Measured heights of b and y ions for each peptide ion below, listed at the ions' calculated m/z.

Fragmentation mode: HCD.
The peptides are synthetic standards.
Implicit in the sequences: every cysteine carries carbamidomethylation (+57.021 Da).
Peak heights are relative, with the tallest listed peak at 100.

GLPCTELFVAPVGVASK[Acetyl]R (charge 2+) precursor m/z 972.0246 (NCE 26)
| 175.12 | 3 | (y1)
| 432.26 | 4 | (y3)
| 503.29 | 9 | (y4)
| 529.24 | 4 | (b5)
| 602.36 | 1 | (y5)
| 658.29 | 7 | (b6)
| 659.38 | 10 | (y6)
| 758.45 | 2 | (y7)
| 771.37 | 10 | (b7)
| 855.50 | 100 | (y8)
| 886.97 | 82 | (y16++)
| 918.44 | 25 | (b8)
| 926.54 | 96 | (y9)
| 1017.51 | 14 | (b9)
| 1025.61 | 53 | (y10)
| 1088.54 | 12 | (b10)
| 1172.68 | 53 | (y11)
| 1284.67 | 2 | (b12)
| 1285.76 | 22 | (y12)
| 1414.81 | 12 | (y13)
| 1440.76 | 2 | (b14)
| 1515.85 | 8 | (y14)
| 1675.88 | 2 | (y15)

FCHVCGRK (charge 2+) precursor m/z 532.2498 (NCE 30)
| 147.11 | 6 | (y1)
| 308.11 | 18 | (b2)
| 360.24 | 9 | (y3)
| 378.70 | 100 | (y6++)
| 445.17 | 30 | (b3)
| 458.72 | 55 | (y7++)
| 520.27 | 42 | (y4)
| 544.23 | 12 | (b4)
| 619.33 | 48 | (y5)
| 756.39 | 70 | (y6)
| 916.42 | 3 | (y7)

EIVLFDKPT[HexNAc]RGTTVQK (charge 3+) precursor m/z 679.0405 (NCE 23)
| 147.11 | 14 | (y1)
| 243.13 | 42 | (b2)
| 275.17 | 3 | (y2)
| 342.20 | 30 | (b3)
| 455.29 | 11 | (b4)
| 595.82 | 10 | (y9++)
| 602.35 | 2 | (b5)
| 659.87 | 67 | (y10++)
| 717.38 | 41 | (b6)
| 790.92 | 75 | (y12++)
| 847.46 | 85 | (y13++)
| 880.98 | 11 | (b14++)
| 896.99 | 100 | (y14++)
| 945.00 | 21 | (b15++)

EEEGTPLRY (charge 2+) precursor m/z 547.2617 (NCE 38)
| 182.08 | 8 | (y1)
| 259.09 | 10 | (b2)
| 274.66 | 14 | (y4++)
| 338.18 | 13 | (y2)
| 451.27 | 11 | (y3)
| 548.32 | 100 | (y4)
| 649.37 | 9 | (y5)
| 706.39 | 41 | (y6)
| 835.43 | 30 | (y7)
| 964.47 | 2 | (y8)

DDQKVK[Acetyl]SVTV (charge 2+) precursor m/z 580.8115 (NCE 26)
| 118.09 | 12 | (y1)
| 219.13 | 100 | (y2)
| 231.06 | 6 | (b2)
| 318.20 | 2 | (y3)
| 359.12 | 7 | (b3)
| 378.70 | 5 | (b6++)
| 405.23 | 4 | (y4)
| 422.21 | 8 | (b7++)
| 465.78 | 1 | (y8++)
| 471.75 | 3 | (b8++)
| 487.21 | 4 | (b4)
| 522.27 | 59 | (b9++)
| 575.34 | 3 | (y5)
| 586.28 | 11 | (b5)
| 756.39 | 35 | (b6)
| 802.50 | 6 | (y7)
| 843.42 | 17 | (b7)
| 942.49 | 42 | (b8)
| 1043.54 | 6 | (b9)

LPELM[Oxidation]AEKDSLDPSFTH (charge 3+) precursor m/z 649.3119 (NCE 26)
| 156.08 | 30 | (y1)
| 211.14 | 13 | (b2)
| 257.12 | 9 | (y2)
| 294.64 | 17 | (y5++)
| 340.19 | 17 | (b3)
| 352.16 | 4 | (y6++)
| 453.27 | 9 | (b4)
| 522.26 | 9 | (b9++)
| 565.77 | 13 | (b10++)
| 588.28 | 100 | (y5)
| 600.31 | 9 | (b5)
| 622.32 | 9 | (b11++)
| 671.34 | 4 | (b6)
| 673.81 | 9 | (y12++)
| 679.83 | 65 | (b12++)
| 703.30 | 30 | (y6)
| 747.33 | 9 | (y13++)
| 800.39 | 9 | (b7)
| 803.87 | 17 | (y14++)
| 816.39 | 4 | (y7)
| 868.40 | 26 | (y15++)
| 895.93 | 9 | (b16++)
| 903.42 | 4 | (y8)
| 916.92 | 39 | (y16++)
| 1018.45 | 4 | (y9)